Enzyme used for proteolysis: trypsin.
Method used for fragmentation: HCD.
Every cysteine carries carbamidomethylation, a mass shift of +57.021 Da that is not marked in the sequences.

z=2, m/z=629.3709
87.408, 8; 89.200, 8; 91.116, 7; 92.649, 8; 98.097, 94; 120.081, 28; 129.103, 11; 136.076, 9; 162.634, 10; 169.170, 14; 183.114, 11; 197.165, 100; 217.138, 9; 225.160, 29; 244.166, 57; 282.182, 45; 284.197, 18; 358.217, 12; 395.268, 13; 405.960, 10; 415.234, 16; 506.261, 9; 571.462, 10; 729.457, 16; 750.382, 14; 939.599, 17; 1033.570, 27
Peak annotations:
- 244.17: y2 +PK
- 506.26: y4 +FD
- 750.38: y6 +MI
- 1033.57: y9 +GIL
- 225.16: b2 +(+26)-VV
- 282.18: b3 +G
- 395.27: b4 +I
- 129.10: y1-H2O
- 98.10: a1
- 197.17: a2
- 284.20: internal-GIL
- 358.22: internal-ILM
- 120.08: imm F
Top hit: (+26)-VVGILMIFDPK
Posterior probability: 0.85
Monoisotopic mass: 1256.7203 Da
Precursor mass error: +5.5 ppm
Neutral mass: 1256.727 Da
Order not fixed by the main ion series: V1-V2, M6-I7, F8-D9, P10-K11